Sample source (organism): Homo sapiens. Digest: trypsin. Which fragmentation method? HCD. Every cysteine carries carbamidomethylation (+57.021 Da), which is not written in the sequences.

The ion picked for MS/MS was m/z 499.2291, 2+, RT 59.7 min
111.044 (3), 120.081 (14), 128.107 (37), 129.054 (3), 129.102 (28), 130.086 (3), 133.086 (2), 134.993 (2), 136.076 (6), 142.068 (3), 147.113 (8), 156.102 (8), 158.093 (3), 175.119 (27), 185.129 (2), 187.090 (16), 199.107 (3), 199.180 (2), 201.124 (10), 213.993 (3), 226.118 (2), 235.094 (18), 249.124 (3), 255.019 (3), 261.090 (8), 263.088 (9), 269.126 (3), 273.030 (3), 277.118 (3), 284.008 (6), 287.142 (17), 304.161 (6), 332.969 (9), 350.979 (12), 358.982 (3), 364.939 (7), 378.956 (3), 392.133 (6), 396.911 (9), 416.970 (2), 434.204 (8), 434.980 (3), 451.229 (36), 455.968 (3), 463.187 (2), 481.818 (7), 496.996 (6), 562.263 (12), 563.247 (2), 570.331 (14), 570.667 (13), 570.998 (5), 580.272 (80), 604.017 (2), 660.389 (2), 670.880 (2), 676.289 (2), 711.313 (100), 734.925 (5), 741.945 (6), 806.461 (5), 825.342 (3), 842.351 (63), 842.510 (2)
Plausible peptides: {"[+42.0106]-IMMEFER": "99%"}
Intensity explained: 66%
Cleavages seen: 6 of 6
Taxon: Homo sapiens
Annotated peaks:
F immonium: 120.081
a1: 128.107
b1: 156.102
y1-NH3: 158.093
y1: 175.119
MM-CO internal: 235.094
EF-CO internal: 249.124
ME internal: 261.090
MM internal: 263.088
EF internal: 277.118
b2: 287.142
y2: 304.161
MME internal: 392.133
y3-NH3: 434.204
y3: 451.229
y4-H2O: 562.263
y4-NH3: 563.247
y4: 580.272
b5-H2O: 676.289
y5: 711.313
y6: 842.351